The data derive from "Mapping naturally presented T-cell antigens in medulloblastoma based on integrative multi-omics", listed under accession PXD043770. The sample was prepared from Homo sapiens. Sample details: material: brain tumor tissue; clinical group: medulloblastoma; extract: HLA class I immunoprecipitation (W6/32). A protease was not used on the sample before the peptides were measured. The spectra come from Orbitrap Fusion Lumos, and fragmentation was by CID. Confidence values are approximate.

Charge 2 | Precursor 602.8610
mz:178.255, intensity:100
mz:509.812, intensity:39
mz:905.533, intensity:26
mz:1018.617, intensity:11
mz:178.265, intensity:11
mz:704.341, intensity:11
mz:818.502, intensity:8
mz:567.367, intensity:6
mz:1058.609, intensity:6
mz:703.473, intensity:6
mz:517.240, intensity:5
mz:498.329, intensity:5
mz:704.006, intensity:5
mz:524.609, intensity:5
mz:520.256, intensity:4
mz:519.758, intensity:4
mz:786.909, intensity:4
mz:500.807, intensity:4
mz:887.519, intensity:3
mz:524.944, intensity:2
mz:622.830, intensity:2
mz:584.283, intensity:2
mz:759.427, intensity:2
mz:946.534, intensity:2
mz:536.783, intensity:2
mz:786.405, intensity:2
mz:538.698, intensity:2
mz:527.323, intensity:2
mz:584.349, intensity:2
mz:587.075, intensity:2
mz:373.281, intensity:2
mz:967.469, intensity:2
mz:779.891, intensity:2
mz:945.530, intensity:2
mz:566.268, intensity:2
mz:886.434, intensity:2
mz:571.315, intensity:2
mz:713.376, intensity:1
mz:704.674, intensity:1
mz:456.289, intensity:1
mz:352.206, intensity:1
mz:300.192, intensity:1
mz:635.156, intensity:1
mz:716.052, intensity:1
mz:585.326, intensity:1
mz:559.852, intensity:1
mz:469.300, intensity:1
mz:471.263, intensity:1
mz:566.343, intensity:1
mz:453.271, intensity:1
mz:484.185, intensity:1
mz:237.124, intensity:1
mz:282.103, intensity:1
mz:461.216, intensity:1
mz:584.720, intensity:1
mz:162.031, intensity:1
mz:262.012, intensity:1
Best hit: SVISDTTKLLK
Confidence: 99%
PTMs: none
Error: -0.0 ppm
Organism: Homo sapiens
Residues the ladder does not order: S1-V2
Peaks accounted for:
y9^2 509.812
y8 905.533
y9 1018.617
b7 704.341
y7 818.502
b10 1058.609
y6 703.473
y9-H2O^2 500.807
y8-H2O 887.519
b9 iso1 946.534
y3 373.281
b9 945.530
b3 300.192
y8^2 453.271